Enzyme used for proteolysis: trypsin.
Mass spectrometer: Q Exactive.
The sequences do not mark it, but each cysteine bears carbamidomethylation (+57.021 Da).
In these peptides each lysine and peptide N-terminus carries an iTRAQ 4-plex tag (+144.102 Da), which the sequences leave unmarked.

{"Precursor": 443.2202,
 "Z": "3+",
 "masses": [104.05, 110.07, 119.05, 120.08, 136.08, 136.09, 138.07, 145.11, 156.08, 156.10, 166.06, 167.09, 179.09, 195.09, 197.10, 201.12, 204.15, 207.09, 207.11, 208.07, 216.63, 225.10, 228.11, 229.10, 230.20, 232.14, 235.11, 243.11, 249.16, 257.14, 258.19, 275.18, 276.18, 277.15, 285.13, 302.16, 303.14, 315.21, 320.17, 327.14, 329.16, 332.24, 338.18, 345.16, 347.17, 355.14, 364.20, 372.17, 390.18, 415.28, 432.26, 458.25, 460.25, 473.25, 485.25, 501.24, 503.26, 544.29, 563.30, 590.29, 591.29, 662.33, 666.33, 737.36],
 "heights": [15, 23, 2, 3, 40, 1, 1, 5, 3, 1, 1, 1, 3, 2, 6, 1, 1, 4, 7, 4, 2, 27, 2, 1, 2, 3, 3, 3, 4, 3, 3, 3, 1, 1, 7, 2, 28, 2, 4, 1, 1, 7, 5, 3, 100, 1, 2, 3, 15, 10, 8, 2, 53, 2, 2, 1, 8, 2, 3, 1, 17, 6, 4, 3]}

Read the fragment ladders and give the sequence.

Since the precursor at m/z 443.2202 has charge 3+, its neutral mass is 1326.639 Da.

The y series goes from the C-terminus, and its starting value is water plus a proton (19.018):
y2 303.14: +284.12 = perhaps F + H (order unknown)
y3 390.18: +87.04 = S
y4 503.26: +113.08 = L/I
y5 666.33: +163.07 = Y
y6 737.36: +71.03 = A
Delta (MH+ - last y): 590.29 = an unread stretch

b ladder, starting at 1.007 for a proton, read from the N-terminus:
b1 232.14: +231.13 = S with the terminal +144.10
b2 347.17: +115.03 = D
b3 460.25: +113.08 = L/I
b4 591.29: +131.04 = M
b5 662.33: +71.04 = A

Putting the steps together: SDLMAYLS[284.12]. This is not a full sequence. Any L could be I.

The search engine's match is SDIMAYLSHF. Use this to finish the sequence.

HF weighs 284.127, for the gap of 284.12.
Peptide mass: 1326.640 Da (calculated).

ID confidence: 0.99
Assignments: 303.14 = y2 | 390.18 = y3 | 503.26 = y4 | 666.33 = y5 | 737.36 = y6 | 232.14 = b1 | 347.17 = b2 | 460.25 = b3 | 591.29 = b4 | 662.33 = b5 | 285.13 = y2-H2O | 372.17 = y3-H2O | 485.25 = y4-H2O | 329.16 = b2-H2O | 204.15 = a1 | 432.26 = a3 | 563.30 = a4 | 197.10 = int. SH-CO | 201.12 = int. LS | 207.09 = int. SH-H2O | 207.11 = int. AY-CO | 225.10 = int. SH | 235.11 = int. AY | 249.16 = int. YL-CO | 277.15 = int. YL | 320.17 = int. LSH-H2O | 338.18 = int. LSH | 501.24 = int. YLSH | 104.05 = imm. M | 110.07 = imm. H | 120.08 = imm. F | 136.08 = imm. Y | 145.11 = whole tag